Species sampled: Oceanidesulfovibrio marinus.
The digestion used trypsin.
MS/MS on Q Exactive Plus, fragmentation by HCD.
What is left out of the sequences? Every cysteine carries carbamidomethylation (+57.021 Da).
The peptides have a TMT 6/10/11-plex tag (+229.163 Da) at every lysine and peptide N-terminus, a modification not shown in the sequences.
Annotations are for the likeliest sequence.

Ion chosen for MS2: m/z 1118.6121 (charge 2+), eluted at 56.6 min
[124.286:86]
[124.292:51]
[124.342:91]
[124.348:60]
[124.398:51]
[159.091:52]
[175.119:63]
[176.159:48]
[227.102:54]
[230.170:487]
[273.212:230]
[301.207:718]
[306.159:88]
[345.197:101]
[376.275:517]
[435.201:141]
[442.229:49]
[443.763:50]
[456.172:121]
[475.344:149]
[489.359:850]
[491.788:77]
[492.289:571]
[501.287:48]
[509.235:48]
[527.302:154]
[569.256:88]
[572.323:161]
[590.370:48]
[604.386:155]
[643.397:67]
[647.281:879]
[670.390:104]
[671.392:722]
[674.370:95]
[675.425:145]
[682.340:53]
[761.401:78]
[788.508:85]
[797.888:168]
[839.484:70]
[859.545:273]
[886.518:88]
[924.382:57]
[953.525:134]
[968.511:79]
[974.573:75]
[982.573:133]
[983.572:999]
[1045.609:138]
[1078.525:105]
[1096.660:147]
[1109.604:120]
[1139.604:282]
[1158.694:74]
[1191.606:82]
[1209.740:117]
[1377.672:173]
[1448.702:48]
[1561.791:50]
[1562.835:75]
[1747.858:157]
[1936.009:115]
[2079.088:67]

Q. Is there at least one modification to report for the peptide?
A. No, none.

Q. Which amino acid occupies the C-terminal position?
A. The residue is lysine (K).

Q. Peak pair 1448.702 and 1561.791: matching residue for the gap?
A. The match is leucine or isoleucine (L/I): gap 113.089, residue mass 113.084.

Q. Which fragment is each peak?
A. 376.28: y(1) +K, 489.36: y(2) +I, 604.39: y(3) +D, 675.43: y(4) +A, 788.51: y(5) +L, 859.55: y(6) +A, 974.57: y(7) +D, 1045.61: y(8) +A, 1158.69: y(9) +I, 1562.84: y(13), 1936.01: y(16) +PEF, 968.51: y(16)^2, 301.21: b(1) +A, 527.30: b(3) +PE, 674.37: b(4) +F, 761.40: b(5) +S, 1078.53: b(8) +STE, 1191.61: b(9) +I, 1377.67: b(11) +AD, 1448.70: b(12) +A, 1561.79: b(13) +L, 1747.86: b(15) +AD, 273.21: a(1), 1109.60: parent-H2O^2, 227.10: internal PE, 230.17: intact tag

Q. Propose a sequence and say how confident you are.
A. APEFSSTEIADALADIK (0.99)

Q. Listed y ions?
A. y1, y2, y3, y4, y5, y6, y7, y8, y9, y13 and y16.

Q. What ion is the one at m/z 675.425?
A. Identity of m/z 675.425: y(4) - the last 4 residues (ADIK), charge 1+.

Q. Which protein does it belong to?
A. RelA/SpoT domain-containing protein (E8L03_09400, A0ABX6NEV4), residues 307 to 323.

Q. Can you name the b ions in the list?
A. b1, b3, b4, b5, b8, b9, b11, b12, b13 and b15.